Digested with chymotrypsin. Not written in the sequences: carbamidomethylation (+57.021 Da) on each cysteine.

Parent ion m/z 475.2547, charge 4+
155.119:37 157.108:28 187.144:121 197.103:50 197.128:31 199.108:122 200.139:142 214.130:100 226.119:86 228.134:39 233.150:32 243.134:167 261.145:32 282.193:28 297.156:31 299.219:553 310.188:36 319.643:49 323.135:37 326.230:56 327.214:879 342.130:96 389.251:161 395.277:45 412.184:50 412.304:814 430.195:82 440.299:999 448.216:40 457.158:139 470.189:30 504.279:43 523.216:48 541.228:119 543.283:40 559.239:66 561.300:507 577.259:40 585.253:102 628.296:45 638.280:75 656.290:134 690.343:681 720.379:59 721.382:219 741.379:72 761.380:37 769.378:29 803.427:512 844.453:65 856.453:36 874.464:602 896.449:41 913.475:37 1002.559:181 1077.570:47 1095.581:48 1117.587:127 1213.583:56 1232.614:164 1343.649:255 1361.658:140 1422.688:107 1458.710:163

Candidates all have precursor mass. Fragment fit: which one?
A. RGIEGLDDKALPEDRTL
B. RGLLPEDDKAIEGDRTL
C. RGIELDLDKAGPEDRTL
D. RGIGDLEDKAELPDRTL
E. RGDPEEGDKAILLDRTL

RGLLPEDDKAIEGDRTL, labeled B. How many b and y ions match? 6 for A, 17 for B, 5 for C, 6 for D and 4 for E.

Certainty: 0.99
Peaks accounted for: 440.299 -> b4; 327.214 -> b3; 412.304 -> a4; 690.343 -> y6; 874.464 -> y8; 299.219 -> a3; 803.427 -> y7; 561.300 -> y5; 1343.649 -> y12-H2O; 1002.559 -> y9; 243.134 -> internal-IE; 1232.614 -> y11; 1458.710 -> y13; 389.251 -> y3; 200.139 -> internal-KA; 1361.658 -> y12; 457.158 -> internal-PEDD; 656.290 -> internal-PEDDKA; 1117.587 -> y10; 585.253 -> internal-PEDDK; 214.130 -> b2; 342.130 -> internal-PED; 430.195 -> internal-DDKA; 197.103 -> b2-NH3; 1095.581 -> b10; 1077.570 -> b10-H2O; 504.279 -> y4; 896.449 -> b8; 310.188 -> b3-NH3; 856.453 -> y8-H2O; 233.150 -> y2